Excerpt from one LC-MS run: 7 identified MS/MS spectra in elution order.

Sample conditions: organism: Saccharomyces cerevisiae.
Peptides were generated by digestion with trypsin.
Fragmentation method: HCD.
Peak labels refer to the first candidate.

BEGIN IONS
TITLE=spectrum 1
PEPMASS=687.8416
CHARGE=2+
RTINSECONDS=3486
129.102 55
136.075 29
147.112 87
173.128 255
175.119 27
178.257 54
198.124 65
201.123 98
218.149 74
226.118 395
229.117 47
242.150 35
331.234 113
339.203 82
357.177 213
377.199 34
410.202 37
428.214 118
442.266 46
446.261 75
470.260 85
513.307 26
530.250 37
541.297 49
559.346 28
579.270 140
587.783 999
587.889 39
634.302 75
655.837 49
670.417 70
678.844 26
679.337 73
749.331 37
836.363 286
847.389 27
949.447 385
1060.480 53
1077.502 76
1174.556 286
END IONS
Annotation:
y1: 147.112
y3: 377.199
y5: 634.302
y6: 749.331
y7: 836.363
y8: 949.447
y9: 1077.502
y10: 1174.556
y10^2: 587.783
b2: 201.123
y1-18: 129.102
y9-17: 1060.480
y9-18^2: 530.250
y10-17^2: 579.270
a2: 173.128
PQ-28 internal: 198.124
PQ internal: 226.118
QI internal: 242.150
PQI internal: 339.203
Best candidate: TVPQISDQETEK (0.99)
Formula: C57H95N15O24
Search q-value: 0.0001
Precursor neutral mass: 1373.669 Da

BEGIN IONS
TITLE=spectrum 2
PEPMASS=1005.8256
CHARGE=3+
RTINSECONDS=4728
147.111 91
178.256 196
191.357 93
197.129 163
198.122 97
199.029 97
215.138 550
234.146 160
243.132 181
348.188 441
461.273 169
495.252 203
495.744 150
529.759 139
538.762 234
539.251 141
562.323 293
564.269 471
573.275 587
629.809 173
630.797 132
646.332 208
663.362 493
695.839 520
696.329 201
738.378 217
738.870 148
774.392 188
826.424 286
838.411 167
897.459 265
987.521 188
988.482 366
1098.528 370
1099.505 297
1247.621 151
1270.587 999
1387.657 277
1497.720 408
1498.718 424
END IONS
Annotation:
y1: 147.111
y2: 234.146
y3: 348.188
y4: 461.273
y5: 562.323
y6: 663.362
y7: 826.424
y8: 897.459
y10: 1098.528
y12: 1270.587
y15: 1497.720
b2: 243.132
y6-17: 646.332
b13-18: 1387.657
a2: 215.138
y15 iso1: 1498.718
Best candidate: ELPPINSHQTNSSLGGIGDSNAYTTINSK (0.90)
Formula: C127H203N37O48
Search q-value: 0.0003
Precursor neutral mass: 3014.455 Da

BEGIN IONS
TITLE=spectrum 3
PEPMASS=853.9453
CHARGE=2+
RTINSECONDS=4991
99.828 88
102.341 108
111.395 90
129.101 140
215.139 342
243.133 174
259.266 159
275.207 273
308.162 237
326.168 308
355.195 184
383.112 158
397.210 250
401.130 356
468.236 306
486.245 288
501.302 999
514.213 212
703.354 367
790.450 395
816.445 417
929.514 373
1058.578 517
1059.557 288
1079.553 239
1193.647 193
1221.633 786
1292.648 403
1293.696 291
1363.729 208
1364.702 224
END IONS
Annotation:
y2: 275.207
y4: 501.302
y6: 703.354
y7: 816.445
y8: 929.514
y9: 1058.578
y10: 1221.633
y11: 1292.648
y12: 1363.729
b2: 243.133
y1-18: 129.101
b3-18: 326.168
b4-18: 397.210
b5-18: 468.236
a2: 215.139
PEK internal: 355.195
Best candidate: EITAAYEILSDPEKK (0.99)
Formula: C76H123N17O27
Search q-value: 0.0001
Precursor neutral mass: 1705.876 Da

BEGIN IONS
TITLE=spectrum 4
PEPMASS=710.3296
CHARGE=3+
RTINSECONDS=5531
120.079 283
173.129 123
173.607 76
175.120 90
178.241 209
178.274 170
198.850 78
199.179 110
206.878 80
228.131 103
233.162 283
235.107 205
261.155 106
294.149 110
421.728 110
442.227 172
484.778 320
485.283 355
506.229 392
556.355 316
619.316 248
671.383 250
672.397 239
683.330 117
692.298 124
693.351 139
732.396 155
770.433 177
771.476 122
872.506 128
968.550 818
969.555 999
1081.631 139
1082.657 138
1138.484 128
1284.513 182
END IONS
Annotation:
y2: 294.149
y4: 506.229
y5: 619.316
y6: 732.396
b11: 1284.513
y4-64: 442.227
a2: 235.107
imm(F): 120.079
Best candidate: DFSEENKDDGFLILPDM[+15.9949]K (0.90)
Formula: C93H141N21O34S
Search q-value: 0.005
Precursor neutral mass: 2127.967 Da

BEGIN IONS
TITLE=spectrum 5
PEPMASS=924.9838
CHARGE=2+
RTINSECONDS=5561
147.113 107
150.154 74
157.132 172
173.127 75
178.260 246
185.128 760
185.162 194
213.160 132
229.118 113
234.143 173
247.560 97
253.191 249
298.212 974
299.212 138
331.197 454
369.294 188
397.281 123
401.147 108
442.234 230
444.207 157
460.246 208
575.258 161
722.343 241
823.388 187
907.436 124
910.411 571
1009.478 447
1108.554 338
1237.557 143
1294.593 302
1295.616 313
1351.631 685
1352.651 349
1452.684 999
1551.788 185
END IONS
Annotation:
y1: 147.113
y2: 234.143
y3: 331.197
y4: 460.246
y5: 575.258
y6: 722.343
y7: 823.388
y8: 910.411
y9: 1009.478
y10: 1108.554
y12: 1294.593
y13: 1351.631
y14: 1452.684
b2: 185.128
b3: 298.212
b4: 397.281
y4-18: 442.234
a2: 157.132
LV internal: 213.160
EV internal: 229.118
Best candidate: LALVTGGEVVSTFDEPSK (0.99)
Formula: C82H133N19O29
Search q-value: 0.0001
Precursor neutral mass: 1847.953 Da

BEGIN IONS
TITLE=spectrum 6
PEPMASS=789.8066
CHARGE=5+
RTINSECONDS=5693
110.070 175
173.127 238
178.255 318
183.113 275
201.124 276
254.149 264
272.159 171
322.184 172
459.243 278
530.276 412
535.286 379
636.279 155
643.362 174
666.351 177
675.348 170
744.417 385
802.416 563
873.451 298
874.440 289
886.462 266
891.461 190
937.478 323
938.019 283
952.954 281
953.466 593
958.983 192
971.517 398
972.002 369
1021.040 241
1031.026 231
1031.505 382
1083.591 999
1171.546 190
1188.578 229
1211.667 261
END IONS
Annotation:
y2: 322.184
y3: 459.243
y4: 530.276
y5: 643.362
y6: 744.417
y7: 873.451
y9: 1083.591
y10: 1211.667
y14^2: 802.416
y14^3: 535.286
y17^2: 952.954
y19^2: 1031.026
y22^2: 1188.578
b2: 201.124
b3: 272.159
b7: 666.351
b17^2: 886.462
b19^2: 971.517
b20^2: 1021.040
b2-18: 183.113
b3-18: 254.149
a2: 173.127
imm(H): 110.070
Best candidate: LSALSGHPVIWVATHDSIGVGEDGPTHQPIETLAHFR (0.90)
Formula: C177H270N50O53
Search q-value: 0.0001
Precursor neutral mass: 3943.997 Da

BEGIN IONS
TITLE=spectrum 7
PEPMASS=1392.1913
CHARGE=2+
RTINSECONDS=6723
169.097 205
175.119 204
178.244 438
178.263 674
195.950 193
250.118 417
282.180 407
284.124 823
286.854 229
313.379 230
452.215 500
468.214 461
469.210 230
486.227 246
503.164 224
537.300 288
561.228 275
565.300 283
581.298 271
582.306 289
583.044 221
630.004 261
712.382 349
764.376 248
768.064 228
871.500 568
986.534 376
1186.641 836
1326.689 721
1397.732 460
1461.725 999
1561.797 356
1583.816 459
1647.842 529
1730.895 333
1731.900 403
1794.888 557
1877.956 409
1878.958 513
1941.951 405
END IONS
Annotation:
y1: 175.119
y7: 871.500
y8: 986.534
y10: 1186.641
y13: 1461.725
y15: 1647.842
y16: 1794.888
y17: 1941.951
b5: 561.228
y13-64: 1397.732
y16-64: 1730.895
a2: 250.118
PAI internal: 282.180
PDA internal: 284.124
PDAPA internal: 452.215
PDAPAI internal: 565.300
y16-64 iso1: 1731.900
Best candidate: NYPDAPAIFFSVAGM[+15.9949]SIDENLNLLR (0.90)
Formula: C125H191N31O39S
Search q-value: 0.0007
Precursor neutral mass: 2782.368 Da